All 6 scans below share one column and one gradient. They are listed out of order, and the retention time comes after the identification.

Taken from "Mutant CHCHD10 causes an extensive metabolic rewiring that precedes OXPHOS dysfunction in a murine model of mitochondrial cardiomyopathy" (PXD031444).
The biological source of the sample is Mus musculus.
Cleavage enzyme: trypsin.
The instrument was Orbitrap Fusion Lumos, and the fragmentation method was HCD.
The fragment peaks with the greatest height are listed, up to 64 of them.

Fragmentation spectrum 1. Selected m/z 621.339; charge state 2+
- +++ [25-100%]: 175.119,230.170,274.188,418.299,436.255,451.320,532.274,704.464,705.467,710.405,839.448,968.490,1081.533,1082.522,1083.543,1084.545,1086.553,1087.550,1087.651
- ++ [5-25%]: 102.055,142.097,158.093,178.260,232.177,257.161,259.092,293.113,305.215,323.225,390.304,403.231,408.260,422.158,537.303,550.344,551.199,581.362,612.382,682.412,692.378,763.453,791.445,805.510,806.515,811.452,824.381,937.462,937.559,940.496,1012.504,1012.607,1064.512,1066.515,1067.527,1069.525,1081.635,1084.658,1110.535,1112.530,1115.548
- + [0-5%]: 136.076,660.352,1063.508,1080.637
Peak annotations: 175.119 (y1 +R), 274.188 (y2 +V), 403.231 (y3 +E), 532.274 (y4 +E), 824.381 (y6 +YE), 418.299 (b1 +[TMTpro]-I), 581.362 (b2 +Y), 710.405 (b3 +E), 839.448 (b4 +E), 968.490 (b5 +E), 158.093 (y1-17), 257.161 (y2-17), 390.304 (a1), 682.412 (a3), 811.452 (a4), 940.496 (a5), 422.158 (internal YEE), 551.199 (internal YEEE), 102.055 (imm. E), 136.076 (imm. Y), 305.215 (cleaved tag)
Candidates, best first:
#1 [TMTpro]-IYEEEVR: 99%
tR = 33.2 min

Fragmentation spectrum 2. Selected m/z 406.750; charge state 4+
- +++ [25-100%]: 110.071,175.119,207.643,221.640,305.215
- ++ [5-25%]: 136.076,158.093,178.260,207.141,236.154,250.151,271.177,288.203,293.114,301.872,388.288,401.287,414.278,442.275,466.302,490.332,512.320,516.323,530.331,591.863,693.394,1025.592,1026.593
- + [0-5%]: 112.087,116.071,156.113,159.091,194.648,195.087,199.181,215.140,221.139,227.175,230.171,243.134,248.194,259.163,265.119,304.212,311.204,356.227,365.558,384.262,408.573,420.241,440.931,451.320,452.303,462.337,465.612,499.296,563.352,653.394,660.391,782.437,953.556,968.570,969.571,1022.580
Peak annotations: 175.119 (y1 +R), 288.203 (y2 +L), 401.287 (y3 +L), 530.331 (y4 +E), 693.394 (y5 +Y), 563.352 (y6^2 +K[TMTpro]), 591.863 (y7^2 +G), 442.275 (b1 +[TMTpro]-H), 221.640 (b1^2), 499.296 (b2 +G), 250.151 (b2^2), 466.302 (b3^2 +K[TMTpro]), 311.204 (b3^3), 365.558 (b4^3 +Y), 408.573 (b5^3 +E), 158.093 (y1-17), 271.177 (y2-17), 384.262 (y3-17), 512.320 (y4-18), 414.278 (a1), 199.181 (internal LL-28), 215.140 (internal EL-28), 227.175 (internal LL), 243.134 (internal EL), 265.119 (internal YE-28), 293.114 (internal YE), 462.337 (internal GK[TMTpro]-28), 490.332 (internal GK[TMTpro]), 653.394 (internal GK[TMTpro]Y), 782.437 (internal GK[TMTpro]YE), 110.071 (imm. H), 112.087 (imm. R-17), 136.076 (imm. Y), 305.215 (cleaved tag)
Candidates, best first:
#1 [TMTpro]-HGK[TMTpro]YELLR: 99%
tR = 30.7 min

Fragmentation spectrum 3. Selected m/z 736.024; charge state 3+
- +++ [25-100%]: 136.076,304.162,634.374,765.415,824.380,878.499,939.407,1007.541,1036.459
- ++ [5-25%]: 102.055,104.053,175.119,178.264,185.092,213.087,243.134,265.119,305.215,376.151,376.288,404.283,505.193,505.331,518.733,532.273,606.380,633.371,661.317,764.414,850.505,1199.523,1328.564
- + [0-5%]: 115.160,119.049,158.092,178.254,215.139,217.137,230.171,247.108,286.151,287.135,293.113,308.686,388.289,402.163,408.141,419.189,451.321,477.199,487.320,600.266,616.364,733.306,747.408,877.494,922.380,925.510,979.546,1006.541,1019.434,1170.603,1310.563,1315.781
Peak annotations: 175.119 (y1 +R), 304.162 (y2 +E), 419.189 (y3 +D), 532.273 (y4 +L), 661.317 (y5 +E), 824.380 (y6 +Y), 939.407 (y7 +D), 1036.459 (y8 +P), 518.733 (y8^2), 1199.523 (y9 +Y), 600.266 (y9^2), 1328.564 (y10 +E), 404.283 (b1 +[TMTpro]-V), 505.331 (b2 +T), 634.374 (b3 +E), 765.415 (b4 +M), 878.499 (b5 +L), 1007.541 (b6 +E), 1170.603 (b7 +Y), 158.092 (y1-17), 286.151 (y2-18), 287.135 (y2-17), 402.163 (y3-17), 922.380 (y7-17), 1019.434 (y8-17), 1310.563 (y10-18), 487.320 (b2-18), 616.364 (b3-18), 747.408 (b4-18), 376.288 (a1), 606.380 (a3), 850.505 (a5), 979.546 (a6), 185.092 (internal PD-28), 213.087 (internal PD), 215.139 (internal LE-28), 243.134 (internal LE), 265.119 (internal EY-28), 293.113 (internal EY), 376.151 (internal YPD), 408.141 (internal DYE), 505.193 (internal EYPD), 733.306 (internal PDYELD), 102.055 (imm. E), 104.053 (imm. M), 136.076 (imm. Y), 305.215 (cleaved tag)
Candidates, best first:
#1 [TMTpro]-VTEMLEYPDYELDER: 99%
tR = 79.4 min

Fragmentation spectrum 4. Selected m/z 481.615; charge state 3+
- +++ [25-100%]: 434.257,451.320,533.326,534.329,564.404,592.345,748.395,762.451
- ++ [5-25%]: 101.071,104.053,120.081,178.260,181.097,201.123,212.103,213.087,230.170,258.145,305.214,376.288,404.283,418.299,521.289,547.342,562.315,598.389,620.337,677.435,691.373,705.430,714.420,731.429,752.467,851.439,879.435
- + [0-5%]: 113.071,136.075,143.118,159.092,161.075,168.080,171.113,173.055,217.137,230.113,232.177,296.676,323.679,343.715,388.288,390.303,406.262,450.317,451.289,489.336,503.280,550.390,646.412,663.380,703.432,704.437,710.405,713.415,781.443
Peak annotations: 451.320 (y1 +K[TMTpro]), 564.404 (y2 +L), 752.467 (y4 +GM), 434.257 (b1 +[TMTpro]-E), 620.337 (b2 +W), 691.373 (b3 +A), 748.395 (b4 +G), 879.435 (b5 +M), 677.435 (y3-18), 406.262 (a1), 592.345 (a2), 663.380 (a3), 851.439 (a5), 104.053 (imm. M), 159.092 (imm. W), 305.214 (cleaved tag)
Candidates, best first:
#1 [TMTpro]-EWAGMLK[TMTpro]: 99%
tR = 67.8 min

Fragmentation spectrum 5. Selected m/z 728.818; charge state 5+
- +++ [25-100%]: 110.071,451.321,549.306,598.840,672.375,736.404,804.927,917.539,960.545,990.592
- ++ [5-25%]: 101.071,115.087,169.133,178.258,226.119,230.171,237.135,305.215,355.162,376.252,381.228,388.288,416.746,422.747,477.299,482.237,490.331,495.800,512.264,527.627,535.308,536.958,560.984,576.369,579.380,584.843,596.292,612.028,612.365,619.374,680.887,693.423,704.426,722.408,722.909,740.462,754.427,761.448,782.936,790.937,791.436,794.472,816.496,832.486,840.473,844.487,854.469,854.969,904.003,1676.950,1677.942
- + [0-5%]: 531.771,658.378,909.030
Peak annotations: 451.321 (y1 +K[TMTpro]), 579.380 (y2 +Q), 693.423 (y3 +N), 794.472 (y4 +T), 990.592 (y6 +PV), 495.800 (y6^2), 740.462 (y8^2 +GK[TMTpro]), 917.539 (y11^2 +PQE), 612.028 (y11^3), 376.252 (b1 +[TMTpro]-A), 477.299 (b2 +T), 576.369 (b3 +V), 704.426 (b4 +Q), 761.448 (b5 +G), 832.486 (b6 +A), 960.545 (b7 +Q), 549.306 (b8^2 +H), 598.840 (b9^2 +V), 672.375 (b10^2 +F), 736.404 (b11^2 +Q), 804.927 (b12^2 +H), 536.958 (b12^3), 854.469 (b13^2 +V), 904.003 (b14^2 +V), 909.030 (y11-17^2), 226.119 (internal PQ), 237.135 (internal HV), 355.162 (internal PQE), 490.331 (internal GK[TMTpro]), 512.264 (internal QHVF), 619.374 (internal EGK[TMTpro]), 844.487 (internal PQEGK[TMTpro]), 101.071 (imm. Q), 110.071 (imm. H), 305.215 (cleaved tag), 612.365 (y11^3+i), 854.969 (b13^2+i)
Candidates, best first:
#1 [TMTpro]-ATVQGAQHVFQHVVPQEGK[TMTpro]PVTNQK[TMTpro]: 99%
tR = 52.5 min

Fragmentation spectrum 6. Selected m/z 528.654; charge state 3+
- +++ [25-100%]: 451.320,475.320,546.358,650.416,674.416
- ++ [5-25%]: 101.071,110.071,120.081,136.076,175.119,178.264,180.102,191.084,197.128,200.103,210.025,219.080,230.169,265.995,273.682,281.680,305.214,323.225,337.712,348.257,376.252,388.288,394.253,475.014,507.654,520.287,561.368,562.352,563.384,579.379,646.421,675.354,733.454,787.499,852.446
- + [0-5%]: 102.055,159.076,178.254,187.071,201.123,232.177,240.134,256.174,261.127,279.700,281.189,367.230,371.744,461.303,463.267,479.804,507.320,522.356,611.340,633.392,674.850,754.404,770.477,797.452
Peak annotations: 451.320 (y1 +K[TMTpro]), 579.379 (y2 +Q), 650.416 (y3 +A), 797.452 (y4 +M[Oxidation]), 376.252 (b1 +[TMTpro]-A), 475.320 (b2 +V), 546.358 (b3 +A), 674.416 (b4 +Q), 787.499 (b5 +L), 561.368 (y2-18), 562.352 (y2-17), 281.680 (y2-17^2), 633.392 (y3-17), 733.454 (y4-64), 770.477 (b5-17), 348.257 (a1), 646.421 (a4), 507.320 (p-64^3), 191.084 (internal M[Oxidation]A-28), 200.103 (internal AQ), 219.080 (internal M[Oxidation]A), 261.127 (internal LM[Oxidation]), 101.071 (imm. Q), 305.214 (cleaved tag), 507.654 (p-64^3+i)
Candidates, best first:
#1 [TMTpro]-AVAQLM[Oxidation]AQK[TMTpro]: 99%
tR = 41.8 min